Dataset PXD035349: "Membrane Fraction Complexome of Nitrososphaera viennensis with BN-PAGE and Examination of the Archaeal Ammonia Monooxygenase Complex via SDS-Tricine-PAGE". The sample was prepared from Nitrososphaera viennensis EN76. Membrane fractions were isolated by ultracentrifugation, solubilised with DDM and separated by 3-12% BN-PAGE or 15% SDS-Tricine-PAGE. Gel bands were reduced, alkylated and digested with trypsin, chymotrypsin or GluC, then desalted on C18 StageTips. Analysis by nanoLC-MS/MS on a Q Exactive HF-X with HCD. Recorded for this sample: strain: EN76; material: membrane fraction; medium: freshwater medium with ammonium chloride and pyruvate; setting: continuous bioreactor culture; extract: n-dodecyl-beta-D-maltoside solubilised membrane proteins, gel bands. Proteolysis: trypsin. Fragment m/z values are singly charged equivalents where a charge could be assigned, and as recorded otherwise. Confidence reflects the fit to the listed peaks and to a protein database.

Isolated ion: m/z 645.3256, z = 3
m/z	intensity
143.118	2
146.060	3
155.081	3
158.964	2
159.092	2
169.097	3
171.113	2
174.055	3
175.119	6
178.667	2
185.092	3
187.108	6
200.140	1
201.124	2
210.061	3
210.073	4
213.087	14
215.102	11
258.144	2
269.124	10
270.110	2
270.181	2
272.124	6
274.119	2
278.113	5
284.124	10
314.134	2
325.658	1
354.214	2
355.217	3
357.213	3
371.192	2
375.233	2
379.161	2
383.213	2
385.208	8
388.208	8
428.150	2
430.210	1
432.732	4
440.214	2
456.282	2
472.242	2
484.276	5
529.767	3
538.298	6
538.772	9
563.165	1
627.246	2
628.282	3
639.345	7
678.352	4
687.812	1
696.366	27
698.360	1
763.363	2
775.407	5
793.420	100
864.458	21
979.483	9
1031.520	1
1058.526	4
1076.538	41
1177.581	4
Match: VDVGLSWTPDAPGTYTVR [0.99]
Mods: none; Molecular formula: C87H132N22O28; Theoretical neutral mass: 1932.9581 Da; Mass error: -1.6 ppm; Protein's organism: Nitrososphaera viennensis; Measured neutral mass: 1932.955 Da; Order taken from the database: V1-D2, V3-G4, S6-W7, T16-V17
Labelled peaks: internal-GL-CO = 143.118; internal-PG = 155.081; imm. W = 159.092; internal-AP = 169.097; internal-GL = 171.113; y1 = 175.119; internal-PD-CO = 185.092; a2 = 187.108; internal-LS = 201.124; internal-PD = 213.087; b2 = 215.102; internal-GLS = 258.144; internal-VGL = 270.181; internal-DVG = 272.124; internal-SW = 274.119; internal-PDA = 284.124; internal-TPD = 314.134; internal-VGLS = 357.213; b4 = 371.192; y3 = 375.233; internal-DVGL = 385.208; y7-H2O 2+ = 388.208; y8 2+ = 432.732; a5 = 456.282; b5 = 484.276; y10-H2O 2+ = 529.767; y4 = 538.298; y10 2+ = 538.772; y5 = 639.345; y6-H2O = 678.352; y6 = 696.366; y7-H2O = 775.407; y7 = 793.420; y8 = 864.458; y9 = 979.483; y10-H2O = 1058.526; y10 = 1076.538; y11 = 1177.581